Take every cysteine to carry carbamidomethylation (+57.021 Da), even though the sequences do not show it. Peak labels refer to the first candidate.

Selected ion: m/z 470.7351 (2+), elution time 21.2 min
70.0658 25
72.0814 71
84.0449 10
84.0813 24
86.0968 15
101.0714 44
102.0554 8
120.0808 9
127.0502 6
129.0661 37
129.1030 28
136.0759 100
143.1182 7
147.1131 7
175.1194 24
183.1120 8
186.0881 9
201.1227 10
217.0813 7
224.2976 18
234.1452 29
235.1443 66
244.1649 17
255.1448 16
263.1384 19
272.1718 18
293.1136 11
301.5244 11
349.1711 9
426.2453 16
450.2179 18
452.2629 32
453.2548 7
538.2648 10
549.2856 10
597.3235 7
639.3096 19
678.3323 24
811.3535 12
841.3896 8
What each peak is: V immonium 72.0814, E-H2O immonium 84.0449, K-NH3 immonium 84.0813, E immonium 102.0554, y(1)-H2O 129.1030, Y immonium 136.0759, y(1) 147.1131, int VT-H2O 183.1120, int VT 201.1227, int TD 217.0813, y(2) 234.1452, a(2) 235.1443, b(2) 263.1384, int YE 293.1136, y(3) 349.1711, y(4) 450.2179, y(5) 549.2856, y(6) 678.3323, y(7) 841.3896
Peptide call: VYEVTDSK
Conf.: high, 99%
Modifications: none; Calculated mass: 939.4549 Da; Matched intensity: 57%; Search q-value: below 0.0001; From protein: Aldehyde dehydrogenase family protein (OGH68_22985, A0ABY6IAL2); Order not shown by the fragments: none
Likely co-fragmented peptide: GAGDTSRFE/2 at m/z 470.21, with b(2) 129.0661, b(3) 186.0881, y(4) 538.2648, y(5) 639.3096, y(7) 811.3535

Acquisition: This sample is of Streptomyces peucetius subsp. caesius origin. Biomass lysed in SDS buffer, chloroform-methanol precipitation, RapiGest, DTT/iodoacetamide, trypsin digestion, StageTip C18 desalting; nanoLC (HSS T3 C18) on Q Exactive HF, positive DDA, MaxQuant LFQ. Protease used: trypsin. MS instrument: Q Exactive HF | fragmentation: HCD.